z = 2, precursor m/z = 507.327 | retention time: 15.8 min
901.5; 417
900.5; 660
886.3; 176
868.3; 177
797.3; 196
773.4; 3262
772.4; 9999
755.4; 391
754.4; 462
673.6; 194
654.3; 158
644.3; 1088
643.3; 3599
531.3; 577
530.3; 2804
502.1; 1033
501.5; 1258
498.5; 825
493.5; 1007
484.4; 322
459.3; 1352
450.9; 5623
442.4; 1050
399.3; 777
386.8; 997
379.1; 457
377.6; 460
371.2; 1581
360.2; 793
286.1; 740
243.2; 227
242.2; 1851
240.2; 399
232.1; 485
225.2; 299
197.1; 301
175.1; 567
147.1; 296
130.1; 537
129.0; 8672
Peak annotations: y1 175.1, b2-NH3 225.2, y2 232.1, b2 242.2, y3 360.2, b3 371.2, y7++ 386.8, y8++ 450.9, y4 459.3, b4 484.4, prec-H2O++ 498.5, y5 530.3, y5 isotope 531.3, y6 643.3, y6 isotope 644.3, b6 654.3, y7-H2O 754.4, y7 772.4, y7 isotope 773.4, y8 900.5, y8 isotope 901.5
First choice: IKELAVKGR
Conf.: confident
Chemical formula: C45H84N14O12
Neutral mass: 1012.639 Da
Order not shown by the fragments: none

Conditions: For digestion, trypsin was used. The mass spectrometer used was Orbitrap Fusion, with HCD as the fragmentation method. Fragments were measured at unit resolution, so match them within 0.5 m/z.